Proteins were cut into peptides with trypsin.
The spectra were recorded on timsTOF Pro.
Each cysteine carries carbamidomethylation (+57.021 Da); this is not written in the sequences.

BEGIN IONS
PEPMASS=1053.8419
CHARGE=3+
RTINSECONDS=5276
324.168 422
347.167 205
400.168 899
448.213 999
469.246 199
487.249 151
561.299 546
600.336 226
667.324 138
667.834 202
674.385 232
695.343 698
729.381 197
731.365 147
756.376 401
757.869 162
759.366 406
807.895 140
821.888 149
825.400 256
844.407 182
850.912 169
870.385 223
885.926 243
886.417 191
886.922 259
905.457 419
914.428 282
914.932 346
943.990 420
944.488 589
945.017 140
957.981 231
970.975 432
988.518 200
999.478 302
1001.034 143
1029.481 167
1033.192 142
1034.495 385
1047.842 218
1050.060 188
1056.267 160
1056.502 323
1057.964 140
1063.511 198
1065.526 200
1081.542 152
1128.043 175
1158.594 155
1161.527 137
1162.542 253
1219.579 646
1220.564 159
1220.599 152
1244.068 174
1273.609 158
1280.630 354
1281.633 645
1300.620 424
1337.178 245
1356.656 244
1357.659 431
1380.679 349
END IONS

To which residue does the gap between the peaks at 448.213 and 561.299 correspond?
It works out to 113.086, which fits leucine or isoleucine (L/I) (residue mass 113.084).

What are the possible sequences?
  GGPGMPEMLKPTAMIMGAGLGQECALITDGR, confident

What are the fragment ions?
347.167 = y3; 400.168 = b5; 448.213 = y4; 561.299 = y5; 674.385 = y6; 695.343 = y13²⁺; 756.376 = b15²⁺; 759.366 = y15²⁺; 821.888 = b16²⁺; 870.385 = b9; 885.926 = b18²⁺; 905.457 = y8; 914.428 = b19²⁺; 914.932 = b19²⁺ 13C; 970.975 = b20²⁺; 999.478 = b21²⁺; 1034.495 = y9; 1047.842 = parent-H2O³⁺; 1063.511 = b22²⁺; 1081.542 = y21²⁺; 1128.043 = b23²⁺; 1162.542 = y10; 1219.579 = y11; 1356.656 = b27²⁺; 1380.679 = y26²⁺

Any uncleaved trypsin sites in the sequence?
No, none.